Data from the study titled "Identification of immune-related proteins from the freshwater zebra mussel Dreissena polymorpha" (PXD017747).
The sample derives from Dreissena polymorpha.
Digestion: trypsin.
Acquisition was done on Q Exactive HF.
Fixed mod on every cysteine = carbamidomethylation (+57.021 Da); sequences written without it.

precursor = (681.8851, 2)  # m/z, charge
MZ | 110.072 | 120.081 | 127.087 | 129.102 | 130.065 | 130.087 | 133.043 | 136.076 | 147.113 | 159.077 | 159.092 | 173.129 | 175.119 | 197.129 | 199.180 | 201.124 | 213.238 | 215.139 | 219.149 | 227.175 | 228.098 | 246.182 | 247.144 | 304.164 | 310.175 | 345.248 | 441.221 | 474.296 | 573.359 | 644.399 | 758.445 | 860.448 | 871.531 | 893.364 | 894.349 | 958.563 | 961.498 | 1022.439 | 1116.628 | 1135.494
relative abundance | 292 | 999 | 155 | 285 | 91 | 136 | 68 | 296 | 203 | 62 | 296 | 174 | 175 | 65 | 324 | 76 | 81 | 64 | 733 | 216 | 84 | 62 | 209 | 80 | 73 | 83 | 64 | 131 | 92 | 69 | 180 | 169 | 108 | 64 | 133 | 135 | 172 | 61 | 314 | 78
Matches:
- VFGTSLNAVEVVK [firm]
Formula: C62H103N15O19 | Theoretical neutral mass: 1361.7555 Da | Precursor mass error: +0.1 ppm | Precursor neutral mass: 1361.756 Da | Residues the ladder does not order: V1-F2
Interpreted peaks:
mz,ion
120.08,immonium F
129.10,y1-H2O
130.09,y1-NH3
147.11,y1
159.08,GT internal
173.13,SL-CO internal
201.12,SL internal
219.15,a2
246.18,y2
247.14,b2
304.16,b3
345.25,y3
474.30,y4
573.36,y5
644.40,y6
758.45,y7
871.53,y8
958.56,y9
1116.63,y11